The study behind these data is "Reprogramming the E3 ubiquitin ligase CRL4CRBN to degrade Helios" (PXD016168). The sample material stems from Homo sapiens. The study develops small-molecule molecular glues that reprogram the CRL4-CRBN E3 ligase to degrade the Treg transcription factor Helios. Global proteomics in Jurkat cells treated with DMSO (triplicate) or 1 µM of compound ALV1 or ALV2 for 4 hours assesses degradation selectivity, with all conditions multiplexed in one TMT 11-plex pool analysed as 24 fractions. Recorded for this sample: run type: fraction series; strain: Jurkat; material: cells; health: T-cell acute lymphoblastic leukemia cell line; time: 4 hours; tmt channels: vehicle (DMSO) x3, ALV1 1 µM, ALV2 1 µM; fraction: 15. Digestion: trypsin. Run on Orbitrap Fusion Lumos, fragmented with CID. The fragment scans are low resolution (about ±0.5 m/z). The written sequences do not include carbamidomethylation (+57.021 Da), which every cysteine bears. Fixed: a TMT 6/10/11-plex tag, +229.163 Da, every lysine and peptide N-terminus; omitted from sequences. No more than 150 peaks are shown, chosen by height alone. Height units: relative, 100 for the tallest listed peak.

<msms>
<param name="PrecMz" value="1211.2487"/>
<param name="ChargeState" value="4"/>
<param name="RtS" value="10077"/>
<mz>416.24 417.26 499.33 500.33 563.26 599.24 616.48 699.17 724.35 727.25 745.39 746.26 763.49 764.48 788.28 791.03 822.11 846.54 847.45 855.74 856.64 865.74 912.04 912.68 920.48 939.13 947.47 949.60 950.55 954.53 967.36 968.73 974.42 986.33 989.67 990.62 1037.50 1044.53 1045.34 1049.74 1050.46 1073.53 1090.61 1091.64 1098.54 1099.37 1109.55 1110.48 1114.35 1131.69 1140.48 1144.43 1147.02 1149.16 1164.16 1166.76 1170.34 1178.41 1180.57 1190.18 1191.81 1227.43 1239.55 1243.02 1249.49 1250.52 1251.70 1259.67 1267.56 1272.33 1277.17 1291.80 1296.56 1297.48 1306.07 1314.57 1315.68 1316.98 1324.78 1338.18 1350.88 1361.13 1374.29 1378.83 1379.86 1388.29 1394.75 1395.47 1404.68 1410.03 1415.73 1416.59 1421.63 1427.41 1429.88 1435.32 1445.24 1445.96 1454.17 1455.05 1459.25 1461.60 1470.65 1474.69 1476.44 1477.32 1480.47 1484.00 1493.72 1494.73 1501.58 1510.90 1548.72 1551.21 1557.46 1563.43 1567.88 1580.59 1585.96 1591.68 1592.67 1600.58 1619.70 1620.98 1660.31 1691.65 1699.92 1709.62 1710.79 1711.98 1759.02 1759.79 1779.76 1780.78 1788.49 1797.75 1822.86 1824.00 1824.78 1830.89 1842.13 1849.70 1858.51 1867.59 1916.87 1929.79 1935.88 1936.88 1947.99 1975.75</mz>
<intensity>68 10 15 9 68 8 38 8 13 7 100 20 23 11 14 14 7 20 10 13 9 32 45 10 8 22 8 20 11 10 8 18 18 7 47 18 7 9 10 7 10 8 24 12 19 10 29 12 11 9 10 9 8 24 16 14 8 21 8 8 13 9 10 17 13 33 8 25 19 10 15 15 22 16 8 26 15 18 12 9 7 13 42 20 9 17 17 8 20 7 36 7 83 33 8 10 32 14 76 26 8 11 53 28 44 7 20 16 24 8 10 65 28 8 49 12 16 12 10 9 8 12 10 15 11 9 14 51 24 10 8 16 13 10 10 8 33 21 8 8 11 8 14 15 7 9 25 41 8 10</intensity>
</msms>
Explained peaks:
y4 416.24
y5 563.26
y7 763.49
y9 949.60
y10 1109.55
y11 1180.57
y12 1267.56
y13 1427.41
y15^2 822.11
y16^2 865.74
y17^2 939.13
y18 1947.99
y22^2 1259.67
y23^2 1316.98
y24^2 1374.29
y25^2 1454.17
y26^2 1510.90
b4 616.48
b5 745.39
b7 989.67
b8 1090.61
b9 1250.52
b10 1378.83
b11 1493.72
b12 1580.59
b13 1709.62
b14 1822.86
b14^2 912.04
b15 1935.88
b20^2 1324.78
b21^2 1404.68
b24^2 1557.46
b25^2 1600.58
b32^2 1975.75
y18-H2O 1929.79
b5-H2O 727.25
y4+i 417.26
b5+i 746.26
y7+i 764.48
y9+i 950.55
b7+i 990.62
b8+i 1091.64
y10+i 1110.48
b9+i 1251.70
b10+i 1379.86
b11+i 1494.73
b13+i 1710.79
b14+i 1824.00
Candidates:
1. SLADEPFTCQDSELLCNDCYCSAFSSQCSACGETVM[+15.9949]PGSR | firm, 99%
PTMs: oxidation on M36; Precursor mass error: +0.6 ppm; Share of listed intensity explained: 47%; Bonds covered: 29 of 39; Organism: Homo sapiens; Neutral mass: 4840.966 Da